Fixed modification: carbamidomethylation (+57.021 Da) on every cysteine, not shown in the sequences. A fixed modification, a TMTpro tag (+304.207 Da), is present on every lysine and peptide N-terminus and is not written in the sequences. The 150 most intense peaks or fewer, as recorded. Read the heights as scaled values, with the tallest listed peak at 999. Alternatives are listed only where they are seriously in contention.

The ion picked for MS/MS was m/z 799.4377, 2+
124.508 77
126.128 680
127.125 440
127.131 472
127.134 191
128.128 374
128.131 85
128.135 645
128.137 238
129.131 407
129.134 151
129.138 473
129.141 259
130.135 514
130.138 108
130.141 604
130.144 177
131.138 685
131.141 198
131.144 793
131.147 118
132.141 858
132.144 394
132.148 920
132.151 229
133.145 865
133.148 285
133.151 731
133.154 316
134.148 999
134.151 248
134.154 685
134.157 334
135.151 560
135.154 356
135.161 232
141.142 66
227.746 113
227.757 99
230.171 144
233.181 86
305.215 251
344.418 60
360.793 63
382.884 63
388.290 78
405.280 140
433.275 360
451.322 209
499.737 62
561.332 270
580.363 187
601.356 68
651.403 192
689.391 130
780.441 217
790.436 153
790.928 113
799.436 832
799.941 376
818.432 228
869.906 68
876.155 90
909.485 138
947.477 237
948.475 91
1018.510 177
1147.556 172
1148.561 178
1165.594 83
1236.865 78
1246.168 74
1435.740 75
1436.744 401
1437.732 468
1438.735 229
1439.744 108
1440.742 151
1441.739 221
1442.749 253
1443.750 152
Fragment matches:
m/z 451.32: y_1 +K
m/z 580.36: y_2 +E
m/z 651.40: y_3 +A
m/z 780.44: y_4 +E
m/z 909.49: y_5 +E
m/z 1165.59: y_7 +QQ
m/z 433.28: b_1 +Q
m/z 561.33: b_2 +Q
m/z 689.39: b_3 +Q
m/z 818.43: b_4 +E
m/z 947.48: b_5 +E
m/z 1018.51: b_6 +A
m/z 1147.56: b_7 +E
m/z 405.28: a_1
m/z 790.44: precursor-H2O^2
m/z 790.93: precursor-NH3^2
m/z 799.44: precursor^2
m/z 305.22: cleaved tag
m/z 126.13: reporter
m/z 127.13: reporter
m/z 127.13: reporter
m/z 127.13: reporter
m/z 128.13: reporter
m/z 128.13: reporter
m/z 128.14: reporter
m/z 128.14: reporter
m/z 129.13: reporter
m/z 129.13: reporter
m/z 129.14: reporter
m/z 129.14: reporter
m/z 130.14: reporter
m/z 130.14: reporter
m/z 130.14: reporter
m/z 130.14: reporter
m/z 131.14: reporter
m/z 131.14: reporter
m/z 131.14: reporter
m/z 131.15: reporter
m/z 132.14: reporter
m/z 132.14: reporter
m/z 132.15: reporter
m/z 132.15: reporter
m/z 133.15: reporter
m/z 133.15: reporter
m/z 133.15: reporter
m/z 133.15: reporter
m/z 134.15: reporter
m/z 134.15: reporter
m/z 134.15: reporter
m/z 134.16: reporter
m/z 135.15: reporter
m/z 135.15: reporter
m/z 135.16: reporter
m/z 799.94: precursor^2+i
m/z 948.48: b_5+i
m/z 1148.56: b_7+i
Ranked matches:
- QQQEEAEK, probability 0.99
Molecular formula: C55[13C]14H114N14[15N]4O24
Calculated mass: 1596.8604 Da
Mass error: +0.3 ppm
Bonds covered: 7 of 7
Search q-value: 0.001
Protein: Myeloid differentiation primary response protein MyD88 (MYD88, Q99836)
Residues: 120-127
Neutral mass: 1596.861 Da
Order not shown by the fragments: none

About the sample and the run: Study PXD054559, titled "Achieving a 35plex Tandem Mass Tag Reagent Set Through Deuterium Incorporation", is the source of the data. The sample was obtained from Homo sapiens. Sample details: material: cells. enzyme=trypsin. Precursors were fragmented using HCD.